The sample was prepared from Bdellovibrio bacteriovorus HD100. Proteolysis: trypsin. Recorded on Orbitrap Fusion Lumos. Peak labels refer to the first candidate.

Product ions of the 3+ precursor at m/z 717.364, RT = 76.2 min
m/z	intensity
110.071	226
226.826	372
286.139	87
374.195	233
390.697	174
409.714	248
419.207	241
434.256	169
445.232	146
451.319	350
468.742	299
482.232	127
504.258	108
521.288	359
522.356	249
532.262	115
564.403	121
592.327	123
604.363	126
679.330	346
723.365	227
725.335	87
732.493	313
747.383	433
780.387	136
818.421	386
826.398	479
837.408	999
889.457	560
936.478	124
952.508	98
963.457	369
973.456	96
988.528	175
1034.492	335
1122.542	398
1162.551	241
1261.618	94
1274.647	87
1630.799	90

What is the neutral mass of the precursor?
Evaluating 3 × (m/z − 1.00728) gives 2149.070 Da.

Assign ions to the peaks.
110.071 is Imm-H, 434.256 is b1+, 482.232 is y7++, 521.288 is b2+, 532.262 is y4+, 679.330 is y5+, 747.383 is b4+, 818.421 is b5+, 826.398 is y6+, 889.457 is b6+, 963.457 is y7+, 988.528 is b7+, 1034.492 is y8+, 1162.551 is y9+, 1261.618 is y10+

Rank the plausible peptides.
1. [+304.2071]-ESPEAAVQAHFFGNWR [0.99]

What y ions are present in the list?
y4, y5, y6, y7, y8, y9 and y10.

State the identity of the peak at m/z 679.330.
The signal at m/z 679.330 is annotated y5+: the last 5 residues (FGNWR), charge 1+.